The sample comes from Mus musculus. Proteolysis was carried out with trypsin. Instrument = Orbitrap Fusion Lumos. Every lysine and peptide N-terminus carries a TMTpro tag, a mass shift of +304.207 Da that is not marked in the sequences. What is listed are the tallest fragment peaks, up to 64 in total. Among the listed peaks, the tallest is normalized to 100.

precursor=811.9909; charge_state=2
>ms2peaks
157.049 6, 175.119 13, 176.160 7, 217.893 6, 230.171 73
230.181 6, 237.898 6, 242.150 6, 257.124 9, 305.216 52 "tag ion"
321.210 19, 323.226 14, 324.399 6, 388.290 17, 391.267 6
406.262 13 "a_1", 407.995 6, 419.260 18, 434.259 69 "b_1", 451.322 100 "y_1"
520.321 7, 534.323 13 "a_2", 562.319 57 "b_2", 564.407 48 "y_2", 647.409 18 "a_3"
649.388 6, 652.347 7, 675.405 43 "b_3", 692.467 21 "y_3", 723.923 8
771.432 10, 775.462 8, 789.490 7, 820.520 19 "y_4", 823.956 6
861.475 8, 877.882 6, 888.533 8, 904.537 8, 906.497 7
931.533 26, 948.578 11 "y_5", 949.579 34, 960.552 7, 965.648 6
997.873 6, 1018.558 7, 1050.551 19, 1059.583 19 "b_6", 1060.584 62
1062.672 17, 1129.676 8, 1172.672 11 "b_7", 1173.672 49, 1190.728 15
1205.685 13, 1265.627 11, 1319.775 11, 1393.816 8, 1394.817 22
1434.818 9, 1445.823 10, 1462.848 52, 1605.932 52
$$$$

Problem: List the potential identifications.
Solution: EQLQQQLK (very strong)

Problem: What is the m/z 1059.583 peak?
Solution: You are looking at b_6 at m/z 1059.583, which corresponds to the first 6 residues (EQLQQQ), charge 1+.

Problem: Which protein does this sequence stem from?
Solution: Pleckstrin homology-like domain family B member 2 (Phldb2, Q8K1N2), residues 698 to 705.

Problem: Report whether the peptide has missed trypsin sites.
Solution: Count: 0.

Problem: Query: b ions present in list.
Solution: b1, b2, b3, b6 and b7.